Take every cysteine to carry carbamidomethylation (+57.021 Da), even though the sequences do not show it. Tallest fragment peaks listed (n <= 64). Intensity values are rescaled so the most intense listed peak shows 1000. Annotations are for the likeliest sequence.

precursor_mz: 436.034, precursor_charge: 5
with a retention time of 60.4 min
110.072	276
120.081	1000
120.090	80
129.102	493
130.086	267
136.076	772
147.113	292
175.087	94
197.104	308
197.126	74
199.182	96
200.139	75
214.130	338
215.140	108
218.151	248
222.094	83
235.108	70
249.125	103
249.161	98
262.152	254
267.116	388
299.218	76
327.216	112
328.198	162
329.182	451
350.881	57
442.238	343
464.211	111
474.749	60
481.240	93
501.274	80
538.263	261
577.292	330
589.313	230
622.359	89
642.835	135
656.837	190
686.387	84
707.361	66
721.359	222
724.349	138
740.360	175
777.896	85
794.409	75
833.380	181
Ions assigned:
110.072 → imm. H
120.081 → imm. F
129.102 → y1-H2O
130.086 → y1-NH3
136.076 → imm. Y
147.113 → y1
197.104 → b2-NH3
200.139 → y2-H2O
214.130 → b2
218.151 → y2
299.218 → a3
327.216 → b3
328.198 → y3-H2O
329.182 → y3-NH3
442.238 → b4
481.240 → b12(3+)
501.274 → y8(2+)
589.313 → b5
622.359 → y5
656.837 → b11(2+)
721.359 → b12(2+)
777.896 → b13(2+)
833.380 → b7
First choice: GRLDFEDTKLHEIYIQAK, probability 99%
PTMs: none
Chemical formula: C98H154N26O30
Calculated mass: 2175.1324 Da
Backbone bonds with an ion: 11 of 17
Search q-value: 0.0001
Source protein: Protocadherin gamma-C3 (PCDHGC3, Q9UN70)
Residues: 308-325
Residues the ladder does not order: G1-R2, E6-D7, T8-L10, Y14-Q16

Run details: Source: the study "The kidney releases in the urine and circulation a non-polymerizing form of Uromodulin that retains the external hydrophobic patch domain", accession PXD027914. The sample was taken from Homo sapiens. Sample conditions: material: urine; method: Orbitrap Exploris 480, FAIMS 3 compensation voltages, 180 min gradient. The protein sample was treated with trypsin for digestion. Peptides were fragmented with HCD.